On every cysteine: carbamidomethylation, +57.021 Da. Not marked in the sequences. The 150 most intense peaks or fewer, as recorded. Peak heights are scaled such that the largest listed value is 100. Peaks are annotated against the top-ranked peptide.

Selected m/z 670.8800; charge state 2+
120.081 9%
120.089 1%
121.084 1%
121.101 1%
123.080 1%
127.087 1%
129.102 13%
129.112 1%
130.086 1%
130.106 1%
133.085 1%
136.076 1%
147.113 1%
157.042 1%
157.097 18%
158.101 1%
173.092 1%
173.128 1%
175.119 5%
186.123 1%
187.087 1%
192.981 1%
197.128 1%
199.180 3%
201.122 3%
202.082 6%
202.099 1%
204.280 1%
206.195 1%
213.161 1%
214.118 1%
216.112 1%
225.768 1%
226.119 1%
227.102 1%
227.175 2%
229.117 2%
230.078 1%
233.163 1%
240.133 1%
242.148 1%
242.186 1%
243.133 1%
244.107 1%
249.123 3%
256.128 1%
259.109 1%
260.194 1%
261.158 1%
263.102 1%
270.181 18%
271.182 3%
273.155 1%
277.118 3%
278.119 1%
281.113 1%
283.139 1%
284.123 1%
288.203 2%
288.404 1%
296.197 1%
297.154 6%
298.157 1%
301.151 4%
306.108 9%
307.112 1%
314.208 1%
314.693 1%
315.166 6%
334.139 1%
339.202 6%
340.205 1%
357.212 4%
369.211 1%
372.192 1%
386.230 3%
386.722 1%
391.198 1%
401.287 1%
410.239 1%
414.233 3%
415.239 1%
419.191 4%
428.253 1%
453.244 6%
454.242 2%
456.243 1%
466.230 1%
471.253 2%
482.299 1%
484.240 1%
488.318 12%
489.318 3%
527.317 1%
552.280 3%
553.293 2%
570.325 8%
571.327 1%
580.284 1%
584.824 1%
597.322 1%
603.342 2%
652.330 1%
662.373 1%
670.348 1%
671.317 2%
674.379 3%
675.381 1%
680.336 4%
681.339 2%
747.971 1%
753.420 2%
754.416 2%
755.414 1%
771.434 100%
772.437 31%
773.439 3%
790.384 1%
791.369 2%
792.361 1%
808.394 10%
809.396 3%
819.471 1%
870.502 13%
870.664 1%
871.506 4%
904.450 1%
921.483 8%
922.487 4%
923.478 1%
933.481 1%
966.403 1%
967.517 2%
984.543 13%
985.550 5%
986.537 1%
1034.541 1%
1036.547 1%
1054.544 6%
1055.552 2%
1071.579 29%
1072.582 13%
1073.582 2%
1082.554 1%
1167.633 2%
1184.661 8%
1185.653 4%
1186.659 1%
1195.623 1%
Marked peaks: y1 +R = 175.119, y2 +I = 288.203, y3 +L = 401.287, y4 +S = 488.318, y5 +D = 603.342, y6 +A = 674.379, y7 +P = 771.434, y8 +V = 870.502, y9 +N = 984.543, y10 +S = 1071.579, y11 +I = 1184.661, b1 +(carb)-I = 157.097, b2 +I = 270.181, b3 +S = 357.212, b4 +N = 471.253, b5 +V = 570.325, y7-H2O = 753.420, y9-NH3 = 967.517, y10-NH3 = 1054.544, y11-NH3 = 1167.633, b3-H2O = 339.202, b4-H2O = 453.244, b5-NH3 = 553.293, a1 = 129.102, a2 = 242.186, IS-CO internal = 173.128, NV-CO internal = 186.123, VP internal = 197.128, LI-CO internal = 199.180, IS internal = 201.122, SN internal = 202.082, NV internal = 214.118, LI internal = 227.175, SNV-H2O internal = 283.139, PAD internal = 284.123, SLI-H2O internal = 296.197, ISN-H2O internal = 297.154, SNV internal = 301.151, SLI internal = 314.208, ISN internal = 315.166, ISNV internal = 414.233, PADSL internal = 484.240, PADSLI internal = 597.322, imm(R) = 129.112, a1 isotope = 130.106, b1 isotope = 158.101, b2 isotope = 271.182, ISN-H2O internal isotope = 298.157, b3-H2O isotope = 340.205, ISNV internal isotope = 415.239, y4 isotope = 489.318, b5 isotope = 571.327, y6 isotope = 675.381, y7 isotope = 772.437, y7 2nd isotope = 773.439, y8 isotope = 871.506, y9 isotope = 985.550, y10-NH3 isotope = 1055.552, y10 isotope = 1072.582, y10 2nd isotope = 1073.582
Sequence: (carb)-IISNVPADSLIR (0.99)
Theoretical neutral mass: 1339.7460 Da | Explained intensity: 76% | Source protein: Tyrosine-protein kinase BAZ1B (BAZ1B, Q9UIG0) | Neutral mass: 1339.745 Da | Stretches of unproven order: none

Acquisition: This one is from Homo sapiens. Conditions of this sample: run type: fraction series; strain: HEK293; material: cells; fraction: 03. Digested with trypsin. Fragmentation: HCD.